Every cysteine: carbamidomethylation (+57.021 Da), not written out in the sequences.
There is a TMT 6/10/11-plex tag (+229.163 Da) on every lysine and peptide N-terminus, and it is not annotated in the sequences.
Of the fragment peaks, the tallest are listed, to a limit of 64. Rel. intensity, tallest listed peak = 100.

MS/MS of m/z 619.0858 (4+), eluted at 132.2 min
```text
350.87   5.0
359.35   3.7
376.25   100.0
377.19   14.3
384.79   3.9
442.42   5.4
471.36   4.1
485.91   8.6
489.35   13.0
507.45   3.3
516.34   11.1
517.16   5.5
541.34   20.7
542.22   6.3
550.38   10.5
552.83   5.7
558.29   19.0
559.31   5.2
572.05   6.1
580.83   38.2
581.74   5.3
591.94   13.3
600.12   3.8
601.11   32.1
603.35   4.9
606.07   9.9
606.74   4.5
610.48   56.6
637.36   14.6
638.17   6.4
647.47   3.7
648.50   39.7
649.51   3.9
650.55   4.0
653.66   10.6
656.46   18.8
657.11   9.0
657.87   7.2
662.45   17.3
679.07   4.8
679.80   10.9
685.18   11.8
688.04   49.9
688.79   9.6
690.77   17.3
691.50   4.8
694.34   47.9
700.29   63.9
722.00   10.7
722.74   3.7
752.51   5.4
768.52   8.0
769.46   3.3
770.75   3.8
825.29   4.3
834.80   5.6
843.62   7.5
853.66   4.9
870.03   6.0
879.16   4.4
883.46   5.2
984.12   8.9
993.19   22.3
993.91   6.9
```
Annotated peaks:
- 376.25: y1 +K
- 489.35: y2 +I
- 603.35: y3 +N
- 516.34: y7^2
- 580.83: y8^2 +E
- 688.04: y10^2 +TL
- 752.51: y11^2 +E
- 558.29: b3 +QLS
- 768.52: b5 +PL
- 883.46: b6 +D
- 485.91: b7^2 +S
- 601.11: b9^2 +ET
- 722.00: b11^2 +LE
- 541.34: b3-NH3
- 591.94: b9-H2O^2
- 648.50: b10-H2O^2
- 984.12: b16-H2O^2
- 637.36: y9^2 or b4-H2O
- 993.19: b16^2 or y16-H2O^2
- 377.19: y1 M+1
- 542.22: b3-NH3 M+1
- 559.31: b3 M+1
- 769.46: b5 M+1
Assignment: QLSPLDSETLENEANNIK
Posterior probability: 0.99
Theoretical neutral mass: 2472.3113 Da | Precursor error: +1.1 ppm | Protein's organism: Homo sapiens | Cleavage: one end was not made by the enzyme

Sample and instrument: The material is from Homo sapiens. Protease: trypsin. Instrument used: Orbitrap Fusion. Fragmentation used: CID. Fragment tolerance: 0.5 m/z.